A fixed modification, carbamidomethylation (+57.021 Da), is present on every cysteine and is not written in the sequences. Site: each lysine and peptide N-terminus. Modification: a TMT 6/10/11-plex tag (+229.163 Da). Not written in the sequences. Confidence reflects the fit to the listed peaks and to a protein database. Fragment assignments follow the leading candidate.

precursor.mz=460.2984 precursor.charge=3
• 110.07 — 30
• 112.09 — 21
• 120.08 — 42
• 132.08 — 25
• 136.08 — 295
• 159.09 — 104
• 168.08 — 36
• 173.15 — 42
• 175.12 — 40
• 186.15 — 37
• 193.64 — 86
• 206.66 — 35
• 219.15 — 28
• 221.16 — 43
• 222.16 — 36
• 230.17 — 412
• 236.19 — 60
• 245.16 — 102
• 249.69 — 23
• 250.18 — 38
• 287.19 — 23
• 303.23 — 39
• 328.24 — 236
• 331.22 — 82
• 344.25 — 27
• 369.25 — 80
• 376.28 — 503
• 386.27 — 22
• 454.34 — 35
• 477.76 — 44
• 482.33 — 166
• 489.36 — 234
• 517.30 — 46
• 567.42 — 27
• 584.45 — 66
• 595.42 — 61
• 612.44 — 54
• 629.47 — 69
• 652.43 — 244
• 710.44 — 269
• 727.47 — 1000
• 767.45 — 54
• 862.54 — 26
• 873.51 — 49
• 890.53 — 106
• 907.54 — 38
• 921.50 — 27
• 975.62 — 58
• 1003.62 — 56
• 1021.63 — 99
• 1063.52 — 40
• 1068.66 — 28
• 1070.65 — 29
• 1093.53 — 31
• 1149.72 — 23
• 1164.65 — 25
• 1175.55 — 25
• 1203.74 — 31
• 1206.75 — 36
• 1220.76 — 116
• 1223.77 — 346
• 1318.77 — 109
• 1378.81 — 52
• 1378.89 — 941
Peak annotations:
376.28: y1
489.36: y2
652.43: y3
767.45: y4
386.27: b1
193.64: b1 2+
250.18: b2 2+
612.44: b3
727.47: b4
890.53: b5
1003.62: b6
482.33: b2-NH3
595.42: b3-NH3
710.44: b4-NH3
873.51: b5-NH3
584.45: a3
862.54: a5
975.62: a6
1378.89: precursor
112.09: imm(R-NH3)
136.08: imm(Y)
230.17: whole tag
ID: RLLDYLK
Confidence: secure
Modified residues: only the fixed ones
Formula: C59[13C]8H113N13[15N]2O15
Precursor mass error: -1.2 ppm
Backbone bonds with an ion: 6 of 6
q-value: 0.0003

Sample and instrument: This one is from Cupriavidus necator H16. Cleavage enzyme: trypsin. The measurements were made on Q Exactive. Multiply charged fragments may be listed at their singly charged m/z, since the data were charge-deconvoluted.